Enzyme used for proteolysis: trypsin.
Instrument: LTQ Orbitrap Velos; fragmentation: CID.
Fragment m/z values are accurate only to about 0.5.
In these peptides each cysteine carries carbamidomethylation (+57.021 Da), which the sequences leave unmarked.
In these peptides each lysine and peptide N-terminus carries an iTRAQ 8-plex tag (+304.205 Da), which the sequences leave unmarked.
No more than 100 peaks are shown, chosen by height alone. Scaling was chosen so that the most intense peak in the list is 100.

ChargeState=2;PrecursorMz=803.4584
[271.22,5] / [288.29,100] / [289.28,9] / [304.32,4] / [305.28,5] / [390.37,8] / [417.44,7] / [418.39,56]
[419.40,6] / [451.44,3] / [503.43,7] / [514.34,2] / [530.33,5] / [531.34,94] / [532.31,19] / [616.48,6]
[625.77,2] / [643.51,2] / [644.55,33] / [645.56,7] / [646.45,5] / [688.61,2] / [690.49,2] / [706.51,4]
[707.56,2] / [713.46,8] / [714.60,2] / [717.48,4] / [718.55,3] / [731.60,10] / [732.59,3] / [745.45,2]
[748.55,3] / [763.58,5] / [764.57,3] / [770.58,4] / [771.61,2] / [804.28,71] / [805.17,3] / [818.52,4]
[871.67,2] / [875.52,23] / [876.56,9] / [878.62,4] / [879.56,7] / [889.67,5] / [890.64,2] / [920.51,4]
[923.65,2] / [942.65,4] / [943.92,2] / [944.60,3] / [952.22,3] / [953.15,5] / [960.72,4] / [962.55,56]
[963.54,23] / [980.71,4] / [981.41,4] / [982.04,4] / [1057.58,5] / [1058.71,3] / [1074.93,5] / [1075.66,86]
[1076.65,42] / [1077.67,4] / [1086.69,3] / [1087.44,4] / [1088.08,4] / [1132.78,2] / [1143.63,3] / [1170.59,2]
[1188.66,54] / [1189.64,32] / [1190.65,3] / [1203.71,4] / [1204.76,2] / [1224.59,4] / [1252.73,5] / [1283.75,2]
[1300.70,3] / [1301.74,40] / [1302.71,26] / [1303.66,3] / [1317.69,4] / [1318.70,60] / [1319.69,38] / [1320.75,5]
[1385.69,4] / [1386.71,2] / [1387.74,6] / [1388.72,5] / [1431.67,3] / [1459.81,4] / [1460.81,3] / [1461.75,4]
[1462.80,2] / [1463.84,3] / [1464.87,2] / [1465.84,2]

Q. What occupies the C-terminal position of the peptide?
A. R, that is, arginine.

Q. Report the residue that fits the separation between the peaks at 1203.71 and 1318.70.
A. The distance between the peaks is 114.99, which fits the residue mass of aspartate (D), 115.03.

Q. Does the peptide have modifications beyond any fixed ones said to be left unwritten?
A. No, nothing to report.

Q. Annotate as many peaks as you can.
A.
288.29 y2
531.34 y5
1075.66 y11
1318.70 b11
418.39 b1
962.55 y10
1188.66 y12
1076.65 y11 M+1
1319.69 b11 M+1
644.55 b3
1189.64 y12 M+1
963.54 y10 M+1
875.52 y9
532.31 y5 M+1
731.60 b4
876.56 y9 M+1
713.46 b4-H2O
390.37 a1
503.43 a2
645.56 b3 M+1
616.48 a3
419.40 b1 M+1
271.22 y2-NH3
889.67 b6
770.58 b5-H2O
960.72 b7
1203.71 b10
717.48 y7
942.65 b7-H2O
818.52 y8
732.59 b4 M+1
1300.70 b11-H2O
944.60 y10-H2O
871.67 b6-H2O
1204.76 b10 M+1
1132.78 b9
890.64 b6 M+1

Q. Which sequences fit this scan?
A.
1. LLLSGTADGADLR (confident, 99%)

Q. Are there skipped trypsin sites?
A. The peptide contains none.

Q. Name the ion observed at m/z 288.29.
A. The peak at m/z 288.29 belongs to y2, i.e. the last 2 residues (LR), charge 1+.